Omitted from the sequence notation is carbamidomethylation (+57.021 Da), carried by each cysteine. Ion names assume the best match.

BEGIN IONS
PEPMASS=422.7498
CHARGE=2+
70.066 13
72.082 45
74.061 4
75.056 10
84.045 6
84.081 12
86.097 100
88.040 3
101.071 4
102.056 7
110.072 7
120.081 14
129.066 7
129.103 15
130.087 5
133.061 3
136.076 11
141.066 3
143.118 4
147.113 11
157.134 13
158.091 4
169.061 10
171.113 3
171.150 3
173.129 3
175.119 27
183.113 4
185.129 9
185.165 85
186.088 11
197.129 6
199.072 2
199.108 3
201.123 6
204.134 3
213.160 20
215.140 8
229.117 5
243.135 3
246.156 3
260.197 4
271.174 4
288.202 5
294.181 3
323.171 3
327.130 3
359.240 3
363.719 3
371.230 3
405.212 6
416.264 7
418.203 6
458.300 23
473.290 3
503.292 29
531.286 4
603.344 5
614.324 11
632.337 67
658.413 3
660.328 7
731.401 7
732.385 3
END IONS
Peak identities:
72.08  immonium V
84.05  immonium E-18
86.10  immonium L/I
101.07  internal-GA-28
102.06  immonium E
129.07  internal-GA
157.13  internal-AL-28
158.09  y1-17
175.12  y1
185.13  internal-AL
185.17  a2
201.12  internal-VE-28
213.16  b2
229.12  internal-VE
271.17  y2-17
288.20  y2
359.24  y3
416.26  y4
503.29  y5
614.32  y6-18
632.34  y6
731.40  y7
Sequence: LVESGALR 0.99
Elemental formula: C36H65N11O12
Error: +4.3 ppm
Share of listed intensity explained: 65%
Source protein: Uncharacterized protein (SMACR_03273, A0A8S9A4T7)
Location: 91-98

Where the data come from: The sample material stems from Sordaria macrospora. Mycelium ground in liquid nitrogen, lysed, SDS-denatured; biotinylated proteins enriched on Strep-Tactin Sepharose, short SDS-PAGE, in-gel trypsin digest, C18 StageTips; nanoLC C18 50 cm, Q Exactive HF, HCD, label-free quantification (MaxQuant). Peptides were produced with trypsin as the protease. The data come from Q Exactive HF. The peak lists were processed by MaxQuant, which moves fragments of known charge to their 1+ m/z.